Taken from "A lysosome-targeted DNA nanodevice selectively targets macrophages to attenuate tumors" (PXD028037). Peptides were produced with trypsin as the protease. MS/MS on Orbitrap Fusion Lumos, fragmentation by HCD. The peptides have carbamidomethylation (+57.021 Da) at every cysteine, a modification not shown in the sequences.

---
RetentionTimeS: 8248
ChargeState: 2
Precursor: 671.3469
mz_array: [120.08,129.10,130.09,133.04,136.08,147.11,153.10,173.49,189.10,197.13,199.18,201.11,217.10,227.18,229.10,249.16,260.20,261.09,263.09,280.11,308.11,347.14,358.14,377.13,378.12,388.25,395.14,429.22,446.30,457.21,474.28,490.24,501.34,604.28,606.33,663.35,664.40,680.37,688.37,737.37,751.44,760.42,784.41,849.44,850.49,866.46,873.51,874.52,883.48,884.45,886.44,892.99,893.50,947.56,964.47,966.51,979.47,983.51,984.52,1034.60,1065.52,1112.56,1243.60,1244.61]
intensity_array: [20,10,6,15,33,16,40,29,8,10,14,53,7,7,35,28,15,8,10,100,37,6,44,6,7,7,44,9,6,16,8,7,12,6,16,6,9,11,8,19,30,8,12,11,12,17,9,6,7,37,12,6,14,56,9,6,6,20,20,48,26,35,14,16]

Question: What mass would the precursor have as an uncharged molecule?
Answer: 1340.679 Da. Working: subtract the proton mass 1.00728 from the m/z, then multiply by 2.

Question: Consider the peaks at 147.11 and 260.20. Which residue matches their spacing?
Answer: With a residue mass of 113.08, leucine or isoleucine (L/I) matches the gap of 113.09.

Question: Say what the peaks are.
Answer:
120.08	imm(F)
129.10	y1-H2O+
130.09	y1-NH3+
133.04	a1+
136.08	imm(Y)
147.11	y1+
197.13	int(PV)
260.20	y2+
280.11	a2+
308.11	b2+
377.13	b3-H2O+
388.25	y3+
395.14	b3+
474.28	y8++
501.34	y4+
664.40	y5+
751.44	y6+
850.49	y7+
947.56	y8+
1034.60	y9+

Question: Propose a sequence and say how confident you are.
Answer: CFSPVSYLQLK [99%]

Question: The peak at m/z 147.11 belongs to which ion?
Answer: m/z 147.11 = y1+; the last residue (K), charge 1+.